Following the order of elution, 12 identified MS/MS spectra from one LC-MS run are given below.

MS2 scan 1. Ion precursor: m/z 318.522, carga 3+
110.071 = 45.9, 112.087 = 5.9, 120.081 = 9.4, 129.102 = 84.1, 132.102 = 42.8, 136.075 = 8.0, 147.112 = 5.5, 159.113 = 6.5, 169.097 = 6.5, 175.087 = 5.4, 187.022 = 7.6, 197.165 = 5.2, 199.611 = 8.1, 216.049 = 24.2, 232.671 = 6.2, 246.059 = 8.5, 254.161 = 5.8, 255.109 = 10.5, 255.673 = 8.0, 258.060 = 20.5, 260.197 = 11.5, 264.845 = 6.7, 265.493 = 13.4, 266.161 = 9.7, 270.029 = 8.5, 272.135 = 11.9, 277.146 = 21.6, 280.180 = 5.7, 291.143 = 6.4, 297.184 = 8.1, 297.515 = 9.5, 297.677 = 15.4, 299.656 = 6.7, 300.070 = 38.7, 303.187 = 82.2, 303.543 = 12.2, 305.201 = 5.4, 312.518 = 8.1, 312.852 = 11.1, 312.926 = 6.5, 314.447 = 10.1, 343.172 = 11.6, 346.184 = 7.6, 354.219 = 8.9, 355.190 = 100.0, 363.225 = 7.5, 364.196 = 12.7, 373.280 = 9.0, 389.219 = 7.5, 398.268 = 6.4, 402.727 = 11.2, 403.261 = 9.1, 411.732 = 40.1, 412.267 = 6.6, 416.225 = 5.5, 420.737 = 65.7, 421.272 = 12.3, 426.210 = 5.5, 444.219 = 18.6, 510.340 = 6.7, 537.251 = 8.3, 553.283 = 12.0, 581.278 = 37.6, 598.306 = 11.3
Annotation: 110.07 H immonium, 112.09 R-17 immonium, 132.10 y1, 255.11 b2-17, 255.67 y4^2+, 272.14 b2, 280.18 y7^3+, 291.14 b5^2+, 312.52 p-18^3+, 343.17 b3, 346.18 b6-18^2+, 355.19 b6^2+, 373.28 y3, 402.73 b7-18^2+, 411.73 b7^2+, 416.23 a4, 426.21 b4-18, 444.22 b4, 510.34 y4, 553.28 a5, 581.28 b5
First choice: DRATHKLL
Certainty: very strong, 99%
Modified residues: none
Share of listed intensity explained: 39%
Bonds covered: 7 of 7
Order not shown by the fragments: none

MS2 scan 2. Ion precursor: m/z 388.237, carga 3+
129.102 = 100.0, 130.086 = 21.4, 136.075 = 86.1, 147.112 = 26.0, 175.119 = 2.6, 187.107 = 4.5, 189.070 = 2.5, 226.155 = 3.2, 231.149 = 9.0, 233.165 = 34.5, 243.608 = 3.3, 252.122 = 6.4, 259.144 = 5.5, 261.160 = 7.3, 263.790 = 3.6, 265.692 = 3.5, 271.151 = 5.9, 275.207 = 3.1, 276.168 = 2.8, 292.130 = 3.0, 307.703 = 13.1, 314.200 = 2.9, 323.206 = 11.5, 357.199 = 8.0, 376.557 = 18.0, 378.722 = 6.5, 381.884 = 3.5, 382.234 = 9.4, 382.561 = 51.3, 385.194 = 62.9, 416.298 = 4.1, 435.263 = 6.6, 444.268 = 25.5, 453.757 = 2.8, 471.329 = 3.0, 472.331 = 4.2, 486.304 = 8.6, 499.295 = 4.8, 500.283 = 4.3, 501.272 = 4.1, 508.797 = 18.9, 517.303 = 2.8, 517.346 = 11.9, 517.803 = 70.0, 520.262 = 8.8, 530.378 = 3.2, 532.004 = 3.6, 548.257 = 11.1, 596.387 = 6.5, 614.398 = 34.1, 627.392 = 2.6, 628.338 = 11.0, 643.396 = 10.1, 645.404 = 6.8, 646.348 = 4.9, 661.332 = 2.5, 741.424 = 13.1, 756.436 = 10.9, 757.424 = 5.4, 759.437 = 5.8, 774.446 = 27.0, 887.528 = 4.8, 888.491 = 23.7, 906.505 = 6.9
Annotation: 129.10 y1-18, 130.09 y1-17, 147.11 y1, 259.14 b2-17, 265.69 y4^2+, 275.21 y2, 276.17 b2, 314.20 y5-18^2+, 323.21 y5^2+, 378.72 y6-18^2+, 382.23 p-18^3+, 382.56 p-17^3+, 435.26 y7-18^2+, 444.27 y7^2+, 499.30 DRVK internal, 500.28 b4-18, 501.27 b4-17, 508.80 b8^2+, 517.80 y8^2+, 530.38 y4, 627.39 y5-18, 645.40 y5, 756.44 y6-18, 757.42 y6-17, 774.45 y6, 887.53 y7, 888.49 b7
First choice: KFIEDRVKK
Certainty: very strong, 99%
Modified residues: none
Share of listed intensity explained: 52%
Bonds covered: 7 of 8
Order not shown by the fragments: R6-V7
Looks chimeric with: RNNYPTIRK (3+, m/z 387.89): 271.15 b2, 385.19 b3, 416.30 y3, 517.35 y4, 548.26 b4, 614.40 y5

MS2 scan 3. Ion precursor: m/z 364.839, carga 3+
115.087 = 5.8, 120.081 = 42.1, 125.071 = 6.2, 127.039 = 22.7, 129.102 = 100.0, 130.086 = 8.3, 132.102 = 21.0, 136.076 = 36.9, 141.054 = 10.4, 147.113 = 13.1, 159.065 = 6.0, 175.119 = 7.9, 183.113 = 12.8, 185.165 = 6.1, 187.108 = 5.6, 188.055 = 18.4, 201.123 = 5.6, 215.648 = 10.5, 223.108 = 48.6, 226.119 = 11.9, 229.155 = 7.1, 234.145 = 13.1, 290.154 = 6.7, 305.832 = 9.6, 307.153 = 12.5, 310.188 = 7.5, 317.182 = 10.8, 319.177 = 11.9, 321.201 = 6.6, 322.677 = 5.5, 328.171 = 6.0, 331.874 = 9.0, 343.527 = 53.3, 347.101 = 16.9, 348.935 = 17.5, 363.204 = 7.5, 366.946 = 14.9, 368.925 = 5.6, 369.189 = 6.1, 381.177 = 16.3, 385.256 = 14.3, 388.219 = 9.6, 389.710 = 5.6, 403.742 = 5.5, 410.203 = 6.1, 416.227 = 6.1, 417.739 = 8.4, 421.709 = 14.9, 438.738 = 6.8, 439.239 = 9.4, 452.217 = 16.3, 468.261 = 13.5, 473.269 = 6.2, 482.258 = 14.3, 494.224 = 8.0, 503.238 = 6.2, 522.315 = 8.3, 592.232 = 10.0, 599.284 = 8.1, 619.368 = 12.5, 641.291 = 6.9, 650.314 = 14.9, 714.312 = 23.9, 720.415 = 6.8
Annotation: 120.08 F immonium, 129.10 y1-18, 130.09 y1-17, 136.08 Y immonium, 147.11 y1, 223.11 a2, 234.15 y2, 317.18 y3-64, 381.18 y3, 388.22 y4-64, 389.71 y7-64^2+, 421.71 y7^2+, 452.22 y4, 494.22 b4, 503.24 y8^2+, 599.28 y5, 641.29 b5, 650.31 y6-64, 714.31 y6
First choice: SYKDFAM[Oxidation]SK
Certainty: very strong, 99%
Modified residues: oxidation on M7
Share of listed intensity explained: 46%
Bonds covered: 8 of 8
Order not shown by the fragments: none

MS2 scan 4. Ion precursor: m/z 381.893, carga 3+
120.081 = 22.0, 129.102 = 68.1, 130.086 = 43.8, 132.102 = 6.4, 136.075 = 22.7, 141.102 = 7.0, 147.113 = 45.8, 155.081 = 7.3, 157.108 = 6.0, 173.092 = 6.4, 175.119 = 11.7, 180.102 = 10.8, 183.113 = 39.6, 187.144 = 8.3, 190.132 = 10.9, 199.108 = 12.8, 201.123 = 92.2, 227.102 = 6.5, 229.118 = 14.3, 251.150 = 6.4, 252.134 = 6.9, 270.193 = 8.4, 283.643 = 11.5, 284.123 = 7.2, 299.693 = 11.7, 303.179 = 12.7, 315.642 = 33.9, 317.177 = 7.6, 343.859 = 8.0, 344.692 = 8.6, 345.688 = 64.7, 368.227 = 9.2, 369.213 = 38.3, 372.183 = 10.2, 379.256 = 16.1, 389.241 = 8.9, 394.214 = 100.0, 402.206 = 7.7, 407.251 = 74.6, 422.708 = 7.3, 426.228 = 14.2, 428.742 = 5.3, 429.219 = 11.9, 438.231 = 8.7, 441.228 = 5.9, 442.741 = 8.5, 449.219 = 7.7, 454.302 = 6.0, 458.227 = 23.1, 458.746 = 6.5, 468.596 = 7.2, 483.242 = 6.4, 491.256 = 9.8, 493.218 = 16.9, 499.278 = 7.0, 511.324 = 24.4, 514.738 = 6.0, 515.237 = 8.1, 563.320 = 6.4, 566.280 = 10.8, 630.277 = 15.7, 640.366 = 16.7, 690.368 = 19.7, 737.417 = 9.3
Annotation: 129.10 y1-18, 130.09 y1-17, 147.11 y1, 155.08 GP internal, 199.11 PE-28 internal, 227.10 PE internal, 251.15 IH internal, 252.13 GPP internal, 270.19 b2, 284.12 PEG internal, 317.18 b5^2+, 345.69 b6^2+, 369.21 y7^2+, 379.26 a3, 389.24 b3-18, 394.21 b7^2+, 407.25 b3, 442.74 b8^2+, 454.30 y4, 499.28 b9^2+, 511.32 y5, 640.37 y6, 690.37 b6, 737.42 y7
First choice: RIHPEGPPLK
Certainty: very strong, 99%
Modified residues: none
Share of listed intensity explained: 53%
Bonds covered: 8 of 9
Order not shown by the fragments: R1-I2

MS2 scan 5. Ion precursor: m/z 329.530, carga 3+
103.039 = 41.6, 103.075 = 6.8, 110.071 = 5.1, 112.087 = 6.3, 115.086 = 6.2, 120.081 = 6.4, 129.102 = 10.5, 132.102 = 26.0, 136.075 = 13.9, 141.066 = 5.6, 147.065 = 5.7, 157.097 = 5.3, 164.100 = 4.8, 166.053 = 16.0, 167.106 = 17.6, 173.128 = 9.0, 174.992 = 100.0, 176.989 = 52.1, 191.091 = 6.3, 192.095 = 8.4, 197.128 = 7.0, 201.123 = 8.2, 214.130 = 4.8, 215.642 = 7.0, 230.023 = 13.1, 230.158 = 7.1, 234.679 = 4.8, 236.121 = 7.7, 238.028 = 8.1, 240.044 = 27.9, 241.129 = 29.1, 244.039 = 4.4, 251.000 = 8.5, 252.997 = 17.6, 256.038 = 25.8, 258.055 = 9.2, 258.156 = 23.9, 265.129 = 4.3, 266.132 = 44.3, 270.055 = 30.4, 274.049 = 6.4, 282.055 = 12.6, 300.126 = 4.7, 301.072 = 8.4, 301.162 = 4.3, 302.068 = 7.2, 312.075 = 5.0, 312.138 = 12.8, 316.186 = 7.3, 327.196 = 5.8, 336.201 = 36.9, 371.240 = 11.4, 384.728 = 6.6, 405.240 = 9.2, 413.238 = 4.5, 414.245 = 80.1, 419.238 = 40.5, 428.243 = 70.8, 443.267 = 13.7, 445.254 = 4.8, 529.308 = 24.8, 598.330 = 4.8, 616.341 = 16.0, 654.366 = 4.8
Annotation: 112.09 R-17 immonium, 132.10 y1, 201.12 y2-18, 230.16 a2, 241.13 b2-17, 258.16 b2, 301.16 RGS internal, 371.24 b3, 384.73 b7^2+, 414.25 y4-18, 419.24 b8-18^2+, 428.24 b8^2+, 529.31 y5, 598.33 y6-18, 616.34 y6
First choice: RTLSPRGSL
Certainty: very strong, 99%
Modified residues: none
Share of listed intensity explained: 34%
Bonds covered: 5 of 8
Order not shown by the fragments: R1-T2, P5-G7

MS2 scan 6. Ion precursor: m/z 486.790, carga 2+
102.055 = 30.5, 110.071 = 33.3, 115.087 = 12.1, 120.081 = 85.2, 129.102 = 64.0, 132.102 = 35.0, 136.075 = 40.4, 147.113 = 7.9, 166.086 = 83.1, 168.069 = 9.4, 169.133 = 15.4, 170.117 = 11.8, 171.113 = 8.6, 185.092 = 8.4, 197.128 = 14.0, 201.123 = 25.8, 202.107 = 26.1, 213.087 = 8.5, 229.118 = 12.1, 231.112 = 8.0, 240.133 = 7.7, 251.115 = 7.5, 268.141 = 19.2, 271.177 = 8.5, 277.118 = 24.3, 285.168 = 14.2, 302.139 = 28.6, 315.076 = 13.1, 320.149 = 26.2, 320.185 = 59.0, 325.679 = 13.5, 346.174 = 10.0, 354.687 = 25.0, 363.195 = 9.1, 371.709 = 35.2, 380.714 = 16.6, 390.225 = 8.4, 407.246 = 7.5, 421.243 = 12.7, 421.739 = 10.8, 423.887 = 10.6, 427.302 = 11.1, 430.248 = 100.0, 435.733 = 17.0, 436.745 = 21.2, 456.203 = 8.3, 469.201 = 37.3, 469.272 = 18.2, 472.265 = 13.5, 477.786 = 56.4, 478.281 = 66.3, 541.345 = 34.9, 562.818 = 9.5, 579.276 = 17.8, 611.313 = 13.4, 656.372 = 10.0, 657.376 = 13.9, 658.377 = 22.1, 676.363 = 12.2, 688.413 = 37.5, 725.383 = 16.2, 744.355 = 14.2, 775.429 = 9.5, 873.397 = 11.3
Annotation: 120.08 F immonium, 132.10 y1, 268.14 b2-17, 271.18 y5^2+, 285.17 b2, 363.20 b6-17^2+, 371.71 b6^2+, 421.24 b7^2+, 477.79 p-18^2+, 478.28 p-17^2+, 541.35 y5, 688.41 y6, 725.38 b6-17
First choice: QRFPGRVL
Certainty: strong, 95%
Modified residues: none
Share of listed intensity explained: 29%
Bonds covered: 4 of 7
Order not shown by the fragments: Q1-R2, P4-R6

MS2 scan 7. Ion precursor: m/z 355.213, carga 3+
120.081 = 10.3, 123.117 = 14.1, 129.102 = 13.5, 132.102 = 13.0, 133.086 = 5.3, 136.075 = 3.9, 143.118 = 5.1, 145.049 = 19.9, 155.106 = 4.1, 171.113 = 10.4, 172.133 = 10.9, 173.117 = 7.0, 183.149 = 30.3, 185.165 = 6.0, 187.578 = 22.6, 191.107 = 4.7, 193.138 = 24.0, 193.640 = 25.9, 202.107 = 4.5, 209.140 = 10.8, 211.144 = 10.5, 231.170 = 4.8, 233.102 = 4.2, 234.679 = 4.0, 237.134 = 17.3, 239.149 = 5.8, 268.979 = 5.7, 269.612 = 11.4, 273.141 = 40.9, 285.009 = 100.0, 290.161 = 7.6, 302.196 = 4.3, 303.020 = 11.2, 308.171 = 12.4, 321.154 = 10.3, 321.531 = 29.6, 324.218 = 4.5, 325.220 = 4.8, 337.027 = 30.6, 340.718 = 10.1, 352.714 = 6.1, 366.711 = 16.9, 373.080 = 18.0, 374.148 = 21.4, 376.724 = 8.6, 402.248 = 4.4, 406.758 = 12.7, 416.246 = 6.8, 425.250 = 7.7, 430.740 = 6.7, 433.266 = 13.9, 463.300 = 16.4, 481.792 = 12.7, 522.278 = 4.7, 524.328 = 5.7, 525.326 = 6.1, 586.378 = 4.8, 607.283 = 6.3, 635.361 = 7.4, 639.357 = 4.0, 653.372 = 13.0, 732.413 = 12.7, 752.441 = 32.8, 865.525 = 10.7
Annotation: 132.10 y1, 171.11 a2, 231.17 y2, 321.53 y8^3+, 376.72 y6^2+, 433.27 y7^2+, 481.79 y8^2+, 524.33 y4, 635.36 y5-18, 653.37 y5, 752.44 y6, 865.53 y7
First choice: TPIVERHVL
Certainty: very strong, 99%
Modified residues: none
Share of listed intensity explained: 19%
Bonds covered: 7 of 8
Order not shown by the fragments: R6-H7

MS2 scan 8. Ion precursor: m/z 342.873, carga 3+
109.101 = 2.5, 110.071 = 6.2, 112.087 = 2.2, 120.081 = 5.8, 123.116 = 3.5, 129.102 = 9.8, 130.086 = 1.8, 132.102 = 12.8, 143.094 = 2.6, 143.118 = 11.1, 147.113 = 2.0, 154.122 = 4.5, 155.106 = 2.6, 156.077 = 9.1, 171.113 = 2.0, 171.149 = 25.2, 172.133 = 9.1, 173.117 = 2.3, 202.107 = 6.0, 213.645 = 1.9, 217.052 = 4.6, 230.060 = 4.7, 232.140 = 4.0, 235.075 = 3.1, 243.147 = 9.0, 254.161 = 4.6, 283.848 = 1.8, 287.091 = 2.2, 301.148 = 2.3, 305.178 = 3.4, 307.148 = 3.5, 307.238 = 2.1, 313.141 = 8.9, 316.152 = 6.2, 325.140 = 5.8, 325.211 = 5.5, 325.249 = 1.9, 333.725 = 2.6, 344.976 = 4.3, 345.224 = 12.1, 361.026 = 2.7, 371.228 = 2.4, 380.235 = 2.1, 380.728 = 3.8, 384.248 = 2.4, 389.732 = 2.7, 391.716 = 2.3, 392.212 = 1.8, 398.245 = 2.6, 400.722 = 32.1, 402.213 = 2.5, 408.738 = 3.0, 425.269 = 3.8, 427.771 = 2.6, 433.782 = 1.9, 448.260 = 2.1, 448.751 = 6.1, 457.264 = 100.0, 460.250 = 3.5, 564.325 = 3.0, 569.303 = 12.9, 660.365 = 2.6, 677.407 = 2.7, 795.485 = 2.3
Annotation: 112.09 R-17 immonium, 132.10 y1, 173.12 y3^2+, 305.18 y8^3+, 316.15 SLD internal, 345.22 y3, 408.74 y7^2+, 448.26 b8^2+, 448.75 y8-17^2+, 457.26 y8^2+, 460.25 y4, 569.30 PRSLD internal, 660.37 y6
First choice: IPRSLDGRL
Certainty: strong, 90%
Could also be: LPRTRSPSL (very weak, 10%)
Different peptides fit this precursor.
Modified residues: none
Share of listed intensity explained: 40%
Bonds covered: 6 of 8
Order not shown by the fragments: S4-L5, G7-R8

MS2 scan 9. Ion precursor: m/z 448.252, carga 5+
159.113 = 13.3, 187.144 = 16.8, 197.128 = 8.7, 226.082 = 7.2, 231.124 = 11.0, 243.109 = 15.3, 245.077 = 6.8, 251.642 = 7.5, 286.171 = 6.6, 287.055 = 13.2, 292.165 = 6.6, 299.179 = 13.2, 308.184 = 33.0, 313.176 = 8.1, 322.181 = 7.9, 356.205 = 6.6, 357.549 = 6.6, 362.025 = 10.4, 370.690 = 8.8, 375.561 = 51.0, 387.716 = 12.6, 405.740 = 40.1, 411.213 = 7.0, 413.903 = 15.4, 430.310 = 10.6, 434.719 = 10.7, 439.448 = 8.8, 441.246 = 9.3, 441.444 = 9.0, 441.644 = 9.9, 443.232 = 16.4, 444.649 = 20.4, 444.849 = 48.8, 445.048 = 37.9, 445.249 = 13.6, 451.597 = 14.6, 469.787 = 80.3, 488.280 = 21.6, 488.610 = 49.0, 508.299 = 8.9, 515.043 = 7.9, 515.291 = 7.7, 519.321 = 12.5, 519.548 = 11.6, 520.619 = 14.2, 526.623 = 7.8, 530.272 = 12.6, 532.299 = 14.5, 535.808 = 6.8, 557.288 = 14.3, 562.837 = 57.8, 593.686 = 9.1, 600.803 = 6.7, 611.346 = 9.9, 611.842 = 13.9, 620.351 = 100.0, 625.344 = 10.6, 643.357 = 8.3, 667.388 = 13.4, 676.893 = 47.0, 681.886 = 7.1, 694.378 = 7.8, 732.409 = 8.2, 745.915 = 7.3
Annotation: 243.11 NQ internal, 292.17 b2, 313.18 b5-18^2+, 322.18 b5^2+, 356.21 y5^2+, 370.69 b6-17^2+, 375.56 y9^3+, 405.74 y6^2+, 411.21 b3-18, 413.90 y10^3+, 434.72 b7-17^2+, 443.23 b7^2+, 444.65 p-18^5+, 444.85 p-17^5+, 445.05 p-17^5+ 13C, 445.25 p-17^5+ 13C2, 451.60 y11^3+, 469.79 y7^2+, 508.30 y4-17, 519.32 y8^2+, 530.27 b4, 532.30 y13^3+, 557.29 b9^2+, 562.84 y9^2+, 600.80 b10^2+, 611.35 y10-18^2+, 611.84 y10-17^2+, 620.35 y10^2+, 625.34 b5-18, 643.36 b5, 676.89 y11^2+, 694.38 y5-17, 732.41 y12-17^2+
First choice: YKHTLNQIDSVKVWPRRP
Certainty: very strong, 99%
Modified residues: none
Share of listed intensity explained: 66%
Bonds covered: 10 of 17
Order not shown by the fragments: Y1-K2, H3-T4, N6-Q7, W14-P18

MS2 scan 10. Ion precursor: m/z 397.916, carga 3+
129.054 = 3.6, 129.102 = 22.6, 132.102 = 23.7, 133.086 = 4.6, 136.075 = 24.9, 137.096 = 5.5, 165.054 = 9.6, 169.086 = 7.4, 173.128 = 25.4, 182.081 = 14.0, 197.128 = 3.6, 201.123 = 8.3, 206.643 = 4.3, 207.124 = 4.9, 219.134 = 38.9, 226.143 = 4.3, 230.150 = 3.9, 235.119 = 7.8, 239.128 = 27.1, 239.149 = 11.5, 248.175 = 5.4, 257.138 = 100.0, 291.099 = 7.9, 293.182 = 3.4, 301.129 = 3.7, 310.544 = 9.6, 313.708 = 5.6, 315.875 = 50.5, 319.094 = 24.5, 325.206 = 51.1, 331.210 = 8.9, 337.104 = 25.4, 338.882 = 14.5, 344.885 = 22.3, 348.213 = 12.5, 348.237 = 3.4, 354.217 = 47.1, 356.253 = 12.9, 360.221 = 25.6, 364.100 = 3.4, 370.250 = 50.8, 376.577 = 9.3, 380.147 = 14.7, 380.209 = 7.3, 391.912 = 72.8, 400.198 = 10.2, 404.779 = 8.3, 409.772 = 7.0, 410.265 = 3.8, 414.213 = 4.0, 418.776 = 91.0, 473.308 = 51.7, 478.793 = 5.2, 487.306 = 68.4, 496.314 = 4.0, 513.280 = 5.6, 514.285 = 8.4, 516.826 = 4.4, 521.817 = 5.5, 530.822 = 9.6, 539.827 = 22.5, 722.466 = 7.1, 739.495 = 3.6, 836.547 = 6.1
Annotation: 132.10 y1, 201.12 y2-18, 206.64 b3^2+, 219.13 y2, 239.15 b2-17, 313.71 b5^2+, 370.25 b6^2+, 391.91 p-18^3+, 409.77 b7-18^2+, 410.27 b7-17^2+, 418.78 b7^2+, 478.79 b8-17^2+, 487.31 b8^2+, 521.82 b9-18^2+, 530.82 b9^2+, 722.47 b6-17, 739.50 b6, 836.55 b7
First choice: RVRLTLPHSI
Certainty: very strong, 99%
Modified residues: none
Share of listed intensity explained: 36%
Bonds covered: 6 of 9
Order not shown by the fragments: R1-R3, L4-T5

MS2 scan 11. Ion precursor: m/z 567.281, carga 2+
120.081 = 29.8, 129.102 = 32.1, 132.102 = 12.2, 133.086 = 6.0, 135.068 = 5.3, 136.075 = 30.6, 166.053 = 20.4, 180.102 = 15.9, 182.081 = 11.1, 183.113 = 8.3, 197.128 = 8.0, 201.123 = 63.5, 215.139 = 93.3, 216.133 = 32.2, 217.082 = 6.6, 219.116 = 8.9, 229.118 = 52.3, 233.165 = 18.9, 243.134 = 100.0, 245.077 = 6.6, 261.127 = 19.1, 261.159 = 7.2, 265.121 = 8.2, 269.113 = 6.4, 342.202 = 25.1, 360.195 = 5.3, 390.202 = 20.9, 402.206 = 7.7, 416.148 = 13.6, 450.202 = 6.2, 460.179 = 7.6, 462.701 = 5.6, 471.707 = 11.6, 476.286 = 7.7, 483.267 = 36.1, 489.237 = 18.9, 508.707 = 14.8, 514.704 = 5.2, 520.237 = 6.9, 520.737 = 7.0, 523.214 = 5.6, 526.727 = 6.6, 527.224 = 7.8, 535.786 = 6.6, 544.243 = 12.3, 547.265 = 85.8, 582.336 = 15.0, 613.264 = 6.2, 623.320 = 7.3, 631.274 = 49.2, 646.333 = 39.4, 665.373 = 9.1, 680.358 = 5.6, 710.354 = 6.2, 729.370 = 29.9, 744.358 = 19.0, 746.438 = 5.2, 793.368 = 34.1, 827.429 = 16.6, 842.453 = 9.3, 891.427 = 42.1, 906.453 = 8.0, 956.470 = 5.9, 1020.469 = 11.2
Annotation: 120.08 F immonium, 136.08 Y immonium, 182.08 y1, 215.14 a2, 243.13 b2, 269.11 y2, 390.20 b3, 416.15 y3, 450.20 SKM[Oxidation]S internal, 476.29 FISK internal, 544.24 y4, 613.26 y5-18, 631.27 y5, 680.36 y6-64, 744.36 y6, 827.43 y7-64, 891.43 y7, 956.47 y8-64, 1020.47 y8
First choice: IEFISKM[Oxidation]SY
Certainty: very strong, 99%
Modified residues: oxidation on M7
Share of listed intensity explained: 39%
Bonds covered: 8 of 8
Order not shown by the fragments: none

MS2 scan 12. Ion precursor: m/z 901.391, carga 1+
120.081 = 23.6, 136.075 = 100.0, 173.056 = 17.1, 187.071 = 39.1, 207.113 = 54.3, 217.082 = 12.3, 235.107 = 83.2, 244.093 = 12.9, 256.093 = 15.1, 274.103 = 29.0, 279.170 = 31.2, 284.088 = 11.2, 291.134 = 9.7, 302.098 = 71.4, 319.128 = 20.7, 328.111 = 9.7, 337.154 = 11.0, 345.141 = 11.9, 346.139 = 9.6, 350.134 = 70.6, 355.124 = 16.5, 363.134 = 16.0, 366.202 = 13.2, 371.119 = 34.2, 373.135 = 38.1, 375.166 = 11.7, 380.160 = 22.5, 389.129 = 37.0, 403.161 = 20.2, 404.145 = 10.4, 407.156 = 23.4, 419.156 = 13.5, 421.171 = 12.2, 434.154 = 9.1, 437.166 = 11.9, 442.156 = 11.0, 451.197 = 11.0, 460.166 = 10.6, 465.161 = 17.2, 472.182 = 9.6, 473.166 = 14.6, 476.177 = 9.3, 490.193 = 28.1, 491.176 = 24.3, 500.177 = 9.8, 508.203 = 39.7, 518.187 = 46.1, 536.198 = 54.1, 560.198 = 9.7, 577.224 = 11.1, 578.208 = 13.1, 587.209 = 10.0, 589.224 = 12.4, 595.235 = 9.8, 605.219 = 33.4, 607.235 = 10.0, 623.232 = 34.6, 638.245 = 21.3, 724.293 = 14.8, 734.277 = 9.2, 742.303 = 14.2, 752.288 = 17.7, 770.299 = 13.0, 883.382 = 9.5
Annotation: 120.08 F immonium, 136.08 Y immonium, 173.06 DG internal, 187.07 AD internal, 207.11 a2, 217.08 ES internal, 235.11 b2, 244.09 ADG internal, 256.09 GES-18 internal, 274.10 GES internal, 279.17 y2, 284.09 DGE-18 internal, 302.10 DGE internal, 350.13 b3, 366.20 y3, 373.14 ADGE internal, 389.13 DGES internal, 407.16 b4, 421.17 GESF internal, 508.20 a5, 518.19 b5-18, 536.20 b5, 595.24 a6, 605.22 b6-18, 623.23 b6, 742.30 a7, 752.29 b7-18, 770.30 b7, 883.38 p-18
First choice: YADGESFL
Certainty: strong, 95%
Modified residues: none
Share of listed intensity explained: 66%
Bonds covered: 6 of 7
Order not shown by the fragments: Y1-A2

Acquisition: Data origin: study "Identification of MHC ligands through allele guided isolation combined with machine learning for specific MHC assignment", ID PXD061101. Organism(s): Homo sapiens. The study tests how the acetonitrile concentration used to elute MHC class I ligands from C18 cartridges changes which ligands are recovered, including modified peptides and allele-specific ligands. Immunoprecipitated MHC eluates from one cell line lysate were split and eluted with 5%, 20%, 35%, 50% acetonitrile or a sequential mix. The data also support a new MHC class I ligand prediction algorithm. Sample conditions: strain: LP-1; material: cell line MHC class I immunopeptides; extract: sequential acetonitrile elution (mix). The peptides went into the measurement without being digested by a protease. Peptides were fragmented with HCD and the spectra were recorded on Q Exactive.